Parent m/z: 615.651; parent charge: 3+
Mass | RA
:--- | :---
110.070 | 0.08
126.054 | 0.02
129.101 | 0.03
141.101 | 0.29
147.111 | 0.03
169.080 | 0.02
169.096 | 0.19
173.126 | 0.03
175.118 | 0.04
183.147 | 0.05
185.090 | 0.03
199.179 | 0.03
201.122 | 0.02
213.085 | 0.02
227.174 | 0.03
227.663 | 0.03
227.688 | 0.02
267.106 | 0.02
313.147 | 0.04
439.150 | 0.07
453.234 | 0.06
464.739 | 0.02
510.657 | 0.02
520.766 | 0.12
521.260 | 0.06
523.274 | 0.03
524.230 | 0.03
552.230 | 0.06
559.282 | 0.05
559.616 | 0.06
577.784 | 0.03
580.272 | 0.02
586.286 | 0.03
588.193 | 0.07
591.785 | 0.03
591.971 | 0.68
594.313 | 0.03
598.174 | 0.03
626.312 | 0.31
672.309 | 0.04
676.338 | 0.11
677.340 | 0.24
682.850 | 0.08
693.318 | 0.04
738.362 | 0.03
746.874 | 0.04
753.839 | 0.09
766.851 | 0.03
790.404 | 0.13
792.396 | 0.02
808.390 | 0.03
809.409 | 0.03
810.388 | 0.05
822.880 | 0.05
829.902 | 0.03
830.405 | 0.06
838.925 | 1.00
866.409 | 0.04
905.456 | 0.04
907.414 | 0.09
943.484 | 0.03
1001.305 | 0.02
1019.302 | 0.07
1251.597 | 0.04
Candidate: APPSQLPNPPASEMRPR
Chance of being right: 0.99
Mods: none | Bonds covered: 10 of 16 | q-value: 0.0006 | Protein match: Refilin-A (RFLNA, Q6ZTI6) | Organism: Homo sapiens | Order not shown by the fragments: P10-P16
Fragment annotation: 838.925 [y15++], 591.971 [y16+++], 626.312 [y11++], 141.101 [a2+], 169.096 [b2+], 790.404 [y14++], 520.766 [y9++], 682.850 [y12++], 830.405 [y15-NH3++], 559.616 [y15+++], 746.874 [y13++], 175.118 [y1+], 313.147 [int PSQ], 1251.597 [y11+], 672.309 [int PASEMR], 185.090 [int PS], 594.313 [b6+], 943.484 [y8+], 738.362 [y13-NH3++], 577.784 [y10++]

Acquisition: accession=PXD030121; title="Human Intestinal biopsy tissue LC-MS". Species sampled: Homo sapiens. Sample conditions: material: colon biopsy tissue; clinical group: severe ulcerative colitis; treatment: none (no infliximab history). Digestion was done with trypsin. These are HCD spectra acquired on Orbitrap Exploris 480.